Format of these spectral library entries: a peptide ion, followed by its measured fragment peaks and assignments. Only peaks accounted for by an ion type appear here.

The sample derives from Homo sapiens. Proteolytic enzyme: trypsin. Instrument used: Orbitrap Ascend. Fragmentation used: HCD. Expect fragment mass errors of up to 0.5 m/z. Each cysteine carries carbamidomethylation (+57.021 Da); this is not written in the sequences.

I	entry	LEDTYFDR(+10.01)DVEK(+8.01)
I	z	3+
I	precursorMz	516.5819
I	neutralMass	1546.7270
136.1 -> I=9999 [imm. Y]
155.1 -> I=2967 [y1]
215.1 -> I=9594 [a2]
243.1 -> I=1334 [b2]
266.1 -> I=1120 [y2-H2O]
383.2 -> I=1285 [y3]
385.2 -> I=1235 [b6^2]
498.3 -> I=1656 [y4]
545.3 -> I=1928 [y8^2]
595.7 -> I=3200 [y9^2]
653.4 -> I=6793 [y10^2]
664.4 -> I=1298 [y5]
717.8 -> I=7643 [y11^2]
779.5 -> I=1485 [y6]
926.5 -> I=2441 [y7]
1089.7 -> I=1943 [y8]
$$$$
Posterior probability: 99%

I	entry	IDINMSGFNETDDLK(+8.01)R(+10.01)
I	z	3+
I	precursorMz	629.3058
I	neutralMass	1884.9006
185.0 -> I=3789 [y1]
201.1 -> I=5426 [a2]
229.1 -> I=5238 [b2]
416.2 -> I=2525 [y3-H2O]
434.4 -> I=3615 [y3]
549.3 -> I=4440 [y4]
606.6 -> I=7762 [y10^2]
641.5 -> I=3313 [y11-H2O^2]
650.4 -> I=9999 [y11^2]
715.8 -> I=2580 [y12^2]
765.5 -> I=5634 [y6]
772.8 -> I=3364 [y13^2]
829.6 -> I=2975 [y14^2]
887.0 -> I=3540 [y15^2]
894.5 -> I=4890 [y7]
1008.6 -> I=6374 [y8]
1212.6 -> I=6231 [y10]
1299.7 -> I=8130 [y11]
$$$$
Posterior probability: 99%

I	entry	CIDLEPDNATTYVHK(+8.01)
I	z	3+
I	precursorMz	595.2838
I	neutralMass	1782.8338
155.1 -> I=2523 [y1]
246.1 -> I=9999 [a2]
274.1 -> I=4980 [b2]
292.3 -> I=1535 [y2]
389.2 -> I=4373 [b3]
391.2 -> I=1537 [y3]
554.4 -> I=2822 [y4]
568.5 -> I=2812 [y10-H2O^2]
577.2 -> I=6654 [y10^2]
631.3 -> I=2686 [b5]
655.3 -> I=3633 [y5]
746.9 -> I=2289 [b13^2 or y13-H2O^2]
756.5 -> I=5791 [y6]
827.5 -> I=2711 [y7]
941.6 -> I=1760 [y8]
1056.5 -> I=1366 [y9]
1153.6 -> I=3927 [y10]
$$$$
Posterior probability: 99%